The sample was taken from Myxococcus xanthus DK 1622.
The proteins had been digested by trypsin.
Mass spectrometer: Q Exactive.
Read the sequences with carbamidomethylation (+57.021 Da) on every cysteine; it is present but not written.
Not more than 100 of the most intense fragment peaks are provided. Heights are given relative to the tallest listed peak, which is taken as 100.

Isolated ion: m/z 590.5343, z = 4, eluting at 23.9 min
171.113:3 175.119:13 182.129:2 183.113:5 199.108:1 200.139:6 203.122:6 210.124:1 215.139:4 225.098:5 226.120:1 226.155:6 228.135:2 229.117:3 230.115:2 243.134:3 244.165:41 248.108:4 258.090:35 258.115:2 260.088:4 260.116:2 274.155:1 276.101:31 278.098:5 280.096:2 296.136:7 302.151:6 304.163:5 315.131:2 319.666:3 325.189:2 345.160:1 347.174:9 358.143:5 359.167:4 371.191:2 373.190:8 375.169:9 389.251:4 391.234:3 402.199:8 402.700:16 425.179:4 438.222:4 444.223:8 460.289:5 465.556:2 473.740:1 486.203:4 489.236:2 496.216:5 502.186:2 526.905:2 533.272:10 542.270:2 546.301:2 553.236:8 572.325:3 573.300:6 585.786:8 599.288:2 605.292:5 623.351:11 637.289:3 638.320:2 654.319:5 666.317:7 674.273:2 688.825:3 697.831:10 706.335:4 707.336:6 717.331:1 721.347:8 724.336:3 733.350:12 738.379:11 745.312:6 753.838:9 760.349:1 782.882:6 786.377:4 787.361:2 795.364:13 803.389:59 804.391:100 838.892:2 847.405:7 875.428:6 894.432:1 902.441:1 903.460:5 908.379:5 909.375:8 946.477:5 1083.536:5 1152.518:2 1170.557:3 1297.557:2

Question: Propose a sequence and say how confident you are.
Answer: ASHEAGIEVASHSHAHDYALTR
P(correct): 99%

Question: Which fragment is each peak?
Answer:
- y1, 175.119
- y3, 389.251
- y4, 460.289
- y5, 623.351
- y6, 738.379
- y7^2, 438.222
- y8, 946.477
- y8^2, 473.740
- y9, 1083.536
- y9^2, 542.270
- y10, 1170.557
- y10^2, 585.786
- y11^2, 654.319
- y12^2, 697.831
- y12^3, 465.556
- y13^2, 733.350
- y13^3, 489.236
- y14^2, 782.882
- y15^2, 847.405
- b3, 296.136
- b4, 425.179
- b5, 496.216
- b6, 553.236
- b7, 666.317
- b8, 795.364
- b9, 894.432
- b14^2, 707.336
- y6-NH3, 721.347
- y12-H2O^2, 688.825
- y15-NH3^2, 838.892
- int. EAGI, 371.191

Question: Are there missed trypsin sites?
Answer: Missed cleavages: none.

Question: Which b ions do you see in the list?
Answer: b3, b4, b5, b6, b7, b8, b9 and b14.

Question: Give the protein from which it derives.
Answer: Polysaccharide deacetylase domain protein (MXAN_1945, Q1DAZ0), residues 75 to 96.